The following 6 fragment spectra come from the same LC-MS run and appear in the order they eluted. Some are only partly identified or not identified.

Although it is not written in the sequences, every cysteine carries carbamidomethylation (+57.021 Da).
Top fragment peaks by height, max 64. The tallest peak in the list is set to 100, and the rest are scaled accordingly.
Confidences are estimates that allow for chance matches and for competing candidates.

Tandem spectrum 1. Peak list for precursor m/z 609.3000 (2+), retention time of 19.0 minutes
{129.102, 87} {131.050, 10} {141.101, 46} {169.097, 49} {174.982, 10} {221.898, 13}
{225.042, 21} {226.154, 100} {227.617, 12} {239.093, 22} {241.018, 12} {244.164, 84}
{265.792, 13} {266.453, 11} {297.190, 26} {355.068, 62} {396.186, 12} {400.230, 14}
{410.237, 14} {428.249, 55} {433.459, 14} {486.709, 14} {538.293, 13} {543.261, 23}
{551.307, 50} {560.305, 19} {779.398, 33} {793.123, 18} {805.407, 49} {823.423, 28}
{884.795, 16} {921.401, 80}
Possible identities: no confident match

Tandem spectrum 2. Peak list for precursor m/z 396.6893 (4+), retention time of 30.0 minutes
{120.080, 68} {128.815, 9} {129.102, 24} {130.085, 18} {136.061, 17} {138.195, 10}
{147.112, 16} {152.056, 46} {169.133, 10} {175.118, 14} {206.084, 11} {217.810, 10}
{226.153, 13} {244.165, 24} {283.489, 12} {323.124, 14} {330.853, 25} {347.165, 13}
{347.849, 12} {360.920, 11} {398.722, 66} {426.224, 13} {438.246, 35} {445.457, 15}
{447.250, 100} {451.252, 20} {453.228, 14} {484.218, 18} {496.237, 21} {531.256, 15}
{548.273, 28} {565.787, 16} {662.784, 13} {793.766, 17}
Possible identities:
1. KGS(+79.97)TFRPHDSFPK (35%)
2. KGST(+79.97)FRPHDSFPK (25%)
3. KGSTFRPHDS(+79.97)FPK (20%)
The peaks do not settle the modification site.
Annotation, taking the likeliest candidate:
- imm F, 120.080
- y1-H2O, 129.102
- y1-NH3, 130.085
- y1, 147.112
- y2-H2O, 226.153
- y2, 244.165
- b8++, 496.237
- b10-H3PO4++, 548.273
- y9++, 565.787

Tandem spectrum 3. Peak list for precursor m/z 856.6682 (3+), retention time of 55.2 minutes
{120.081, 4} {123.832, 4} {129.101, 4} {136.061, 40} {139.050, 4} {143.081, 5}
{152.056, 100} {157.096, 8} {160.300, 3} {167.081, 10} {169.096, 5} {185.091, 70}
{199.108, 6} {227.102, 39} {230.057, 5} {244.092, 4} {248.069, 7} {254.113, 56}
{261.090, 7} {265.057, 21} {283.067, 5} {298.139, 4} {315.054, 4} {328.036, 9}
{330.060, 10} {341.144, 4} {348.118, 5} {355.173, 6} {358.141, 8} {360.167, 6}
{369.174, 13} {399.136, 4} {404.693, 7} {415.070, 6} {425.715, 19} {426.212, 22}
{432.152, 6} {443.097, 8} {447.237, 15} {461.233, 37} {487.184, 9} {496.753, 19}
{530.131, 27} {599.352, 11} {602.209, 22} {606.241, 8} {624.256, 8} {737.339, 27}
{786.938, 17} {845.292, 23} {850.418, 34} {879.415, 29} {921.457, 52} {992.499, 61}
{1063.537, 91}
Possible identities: unknown

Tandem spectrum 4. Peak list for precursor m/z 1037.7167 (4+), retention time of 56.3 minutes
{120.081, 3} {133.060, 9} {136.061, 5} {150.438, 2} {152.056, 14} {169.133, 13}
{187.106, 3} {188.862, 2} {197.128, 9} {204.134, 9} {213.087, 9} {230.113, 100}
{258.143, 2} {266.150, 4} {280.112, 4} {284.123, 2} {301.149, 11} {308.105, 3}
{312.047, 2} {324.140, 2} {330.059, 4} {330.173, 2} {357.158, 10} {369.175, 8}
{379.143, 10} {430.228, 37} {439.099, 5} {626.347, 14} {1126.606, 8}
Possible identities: no reliable match

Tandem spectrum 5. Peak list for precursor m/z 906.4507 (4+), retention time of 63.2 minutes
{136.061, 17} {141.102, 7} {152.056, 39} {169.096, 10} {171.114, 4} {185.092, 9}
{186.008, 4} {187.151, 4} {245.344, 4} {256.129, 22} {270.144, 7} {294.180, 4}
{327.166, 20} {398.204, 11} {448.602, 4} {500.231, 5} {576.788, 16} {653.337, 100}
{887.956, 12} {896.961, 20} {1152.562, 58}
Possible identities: unassigned

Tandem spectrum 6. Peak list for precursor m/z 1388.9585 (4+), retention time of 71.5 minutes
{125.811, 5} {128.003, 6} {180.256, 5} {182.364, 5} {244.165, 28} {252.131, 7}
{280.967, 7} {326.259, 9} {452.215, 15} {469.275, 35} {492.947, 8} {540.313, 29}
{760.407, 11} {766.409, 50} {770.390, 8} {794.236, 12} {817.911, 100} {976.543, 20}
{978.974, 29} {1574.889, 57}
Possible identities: none found

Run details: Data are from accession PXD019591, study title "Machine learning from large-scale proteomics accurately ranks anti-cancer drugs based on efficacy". Sample species: Homo sapiens. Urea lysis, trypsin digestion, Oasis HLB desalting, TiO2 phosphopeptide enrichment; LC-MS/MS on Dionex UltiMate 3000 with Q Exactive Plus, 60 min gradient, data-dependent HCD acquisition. The sample: material: cancer cell line. Proteolysis was carried out with trypsin. The mass spectrometer used for acquisition was Q Exactive Plus.